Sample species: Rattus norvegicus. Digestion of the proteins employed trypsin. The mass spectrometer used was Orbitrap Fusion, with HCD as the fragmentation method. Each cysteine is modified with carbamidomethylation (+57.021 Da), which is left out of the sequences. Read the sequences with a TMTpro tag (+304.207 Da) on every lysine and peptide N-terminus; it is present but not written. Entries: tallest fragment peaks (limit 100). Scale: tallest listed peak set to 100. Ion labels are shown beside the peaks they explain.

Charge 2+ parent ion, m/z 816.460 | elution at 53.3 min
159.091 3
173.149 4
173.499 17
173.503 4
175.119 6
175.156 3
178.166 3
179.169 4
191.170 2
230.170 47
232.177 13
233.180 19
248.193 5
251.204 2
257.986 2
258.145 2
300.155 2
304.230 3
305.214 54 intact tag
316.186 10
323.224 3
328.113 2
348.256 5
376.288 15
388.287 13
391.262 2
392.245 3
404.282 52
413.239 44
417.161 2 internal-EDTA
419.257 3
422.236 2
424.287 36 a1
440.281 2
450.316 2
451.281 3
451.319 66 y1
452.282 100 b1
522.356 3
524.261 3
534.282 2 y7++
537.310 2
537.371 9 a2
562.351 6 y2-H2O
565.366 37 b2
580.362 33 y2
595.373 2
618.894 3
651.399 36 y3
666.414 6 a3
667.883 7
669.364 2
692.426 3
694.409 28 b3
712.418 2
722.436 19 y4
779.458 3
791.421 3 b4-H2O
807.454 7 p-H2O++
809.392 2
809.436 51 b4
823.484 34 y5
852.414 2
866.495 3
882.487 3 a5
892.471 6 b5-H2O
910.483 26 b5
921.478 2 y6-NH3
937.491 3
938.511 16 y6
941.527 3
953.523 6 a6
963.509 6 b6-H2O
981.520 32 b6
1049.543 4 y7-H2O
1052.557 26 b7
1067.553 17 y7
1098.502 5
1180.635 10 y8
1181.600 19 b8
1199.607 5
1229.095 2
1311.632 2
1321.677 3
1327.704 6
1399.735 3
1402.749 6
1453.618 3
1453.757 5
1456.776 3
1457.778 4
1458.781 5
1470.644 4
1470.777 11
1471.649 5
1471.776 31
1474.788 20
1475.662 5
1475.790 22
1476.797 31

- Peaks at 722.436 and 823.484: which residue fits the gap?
  The gap is 101.048, which matches threonine (T), residue mass 101.048.

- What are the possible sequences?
  FIEDTAAEK, probability 0.99

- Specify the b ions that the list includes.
  b1, b2, b3, b4, b5, b6, b7 and b8.